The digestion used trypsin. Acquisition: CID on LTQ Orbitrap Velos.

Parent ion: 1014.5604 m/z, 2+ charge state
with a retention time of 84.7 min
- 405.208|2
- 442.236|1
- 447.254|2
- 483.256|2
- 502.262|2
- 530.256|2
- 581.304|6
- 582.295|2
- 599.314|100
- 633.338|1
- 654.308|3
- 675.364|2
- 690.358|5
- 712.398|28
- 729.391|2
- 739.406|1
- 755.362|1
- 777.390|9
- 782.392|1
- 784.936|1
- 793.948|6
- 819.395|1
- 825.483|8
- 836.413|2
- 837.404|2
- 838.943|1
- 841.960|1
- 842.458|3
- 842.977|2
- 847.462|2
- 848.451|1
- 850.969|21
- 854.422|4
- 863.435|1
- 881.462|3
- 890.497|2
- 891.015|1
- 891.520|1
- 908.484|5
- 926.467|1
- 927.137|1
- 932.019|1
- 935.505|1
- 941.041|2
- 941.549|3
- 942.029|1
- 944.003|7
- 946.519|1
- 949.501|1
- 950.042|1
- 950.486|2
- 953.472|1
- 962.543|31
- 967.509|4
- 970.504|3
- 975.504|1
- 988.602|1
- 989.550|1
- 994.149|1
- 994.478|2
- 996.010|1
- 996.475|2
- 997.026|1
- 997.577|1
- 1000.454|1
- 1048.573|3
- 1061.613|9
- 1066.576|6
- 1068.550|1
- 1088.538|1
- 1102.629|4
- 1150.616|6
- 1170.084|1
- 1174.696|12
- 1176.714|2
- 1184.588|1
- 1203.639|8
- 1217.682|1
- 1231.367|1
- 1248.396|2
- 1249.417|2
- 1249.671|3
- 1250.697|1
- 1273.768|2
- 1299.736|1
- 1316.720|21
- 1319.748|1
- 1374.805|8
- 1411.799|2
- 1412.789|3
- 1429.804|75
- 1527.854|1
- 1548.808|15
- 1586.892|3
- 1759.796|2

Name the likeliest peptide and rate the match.
1. VLDNPDTVLVHILPPRTE: 0.99

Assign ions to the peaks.
405.208 = y(3); 502.262 = y(4); 599.314 = y(5); 712.398 = y(6); 825.483 = y(7); 962.543 = y(8); 1061.613 = y(9); 1174.696 = y(10); 1273.768 = y(11); 1374.805 = y(12); 1586.892 = y(14); 793.948 = y(14)++; 850.969 = y(15)++; 908.484 = y(16)++; 654.308 = b(6); 755.362 = b(7); 854.422 = b(8); 967.509 = b(9); 1066.576 = b(10); 1203.639 = b(11); 1316.720 = b(12); 1429.804 = b(13); 941.041 = b(17)++; 581.304 = y(5)-H2O; 784.936 = y(14)-H2O++; 841.960 = y(15)-H2O++; 842.458 = y(15)-NH3++; 836.413 = b(8)-H2O; 837.404 = b(8)-NH3; 949.501 = b(9)-H2O; 950.486 = b(9)-NH3; 1048.573 = b(10)-H2O; 1411.799 = b(13)-H2O; 1412.789 = b(13)-NH3; 932.019 = b(17)-H2O++; 941.549 = b(17)++ M+1

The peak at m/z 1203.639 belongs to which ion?
The ion b(11) accounts for m/z 1203.639: the first 11 residues (VLDNPDTVLVH), charge 1+.

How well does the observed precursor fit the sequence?
m/z calculated: 1014.5598. Resulting error: +0.5 ppm.

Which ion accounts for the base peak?
The signal at m/z 599.314 is annotated y(5): the last 5 residues (PPRTE), charge 1+.

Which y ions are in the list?
y3, y4, y5, y6, y7, y8, y9, y10, y11, y12, y14, y15 and y16.